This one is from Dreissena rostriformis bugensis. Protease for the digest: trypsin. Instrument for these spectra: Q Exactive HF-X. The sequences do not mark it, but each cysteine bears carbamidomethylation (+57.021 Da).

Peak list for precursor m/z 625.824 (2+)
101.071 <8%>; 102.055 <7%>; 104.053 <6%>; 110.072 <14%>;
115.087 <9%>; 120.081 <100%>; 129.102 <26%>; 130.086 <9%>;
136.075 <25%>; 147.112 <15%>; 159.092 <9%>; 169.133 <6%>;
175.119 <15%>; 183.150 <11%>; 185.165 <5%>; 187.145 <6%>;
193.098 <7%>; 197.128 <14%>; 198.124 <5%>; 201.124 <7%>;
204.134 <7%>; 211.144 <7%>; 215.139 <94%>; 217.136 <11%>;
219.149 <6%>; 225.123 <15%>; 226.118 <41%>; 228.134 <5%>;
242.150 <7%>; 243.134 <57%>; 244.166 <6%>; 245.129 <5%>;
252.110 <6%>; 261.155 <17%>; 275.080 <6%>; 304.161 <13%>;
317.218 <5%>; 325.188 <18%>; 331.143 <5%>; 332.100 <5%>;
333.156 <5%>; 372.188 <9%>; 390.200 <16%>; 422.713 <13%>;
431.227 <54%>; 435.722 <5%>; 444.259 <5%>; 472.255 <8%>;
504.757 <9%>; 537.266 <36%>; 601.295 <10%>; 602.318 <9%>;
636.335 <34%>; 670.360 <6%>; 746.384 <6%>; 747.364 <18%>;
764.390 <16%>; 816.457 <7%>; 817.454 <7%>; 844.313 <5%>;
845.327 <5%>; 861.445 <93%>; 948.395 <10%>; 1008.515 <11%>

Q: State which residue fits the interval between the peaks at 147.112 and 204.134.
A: The two peaks differ by 57.022; this matches glycine (G), residue mass 57.021.

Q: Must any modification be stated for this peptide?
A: No modification to report.

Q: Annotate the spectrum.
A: 147.112 y1 +K, 204.134 y2 +G, 261.155 y3 +G, 537.266 y5 +FE, 636.335 y6 +V, 764.390 y7 +Q, 431.227 y8^2 +P, 1008.515 y9 +F, 504.757 y9^2, 243.134 b2 +EL, 390.200 b3 +F, 861.445 b7, 129.102 y1-H2O, 130.086 y1-NH3, 746.384 y7-H2O, 747.364 y7-NH3, 422.713 y8-NH3^2, 225.123 b2-H2O, 372.188 b3-H2O, 102.055 a1, 215.139 a2, 198.124 int PQ-CO, 226.118 int PQ, 228.134 int QV, 245.129 int FP, 325.188 int PQV, 472.255 int FPQV, 601.295 int PQVFE, 101.071 imm Q, 120.081 imm F

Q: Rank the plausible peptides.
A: ELFPQVFEGGK
Confidence in the match: 99%

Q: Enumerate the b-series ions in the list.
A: b2, b3 and b7.

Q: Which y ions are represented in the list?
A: y1, y2, y3, y5, y6, y7, y8 and y9.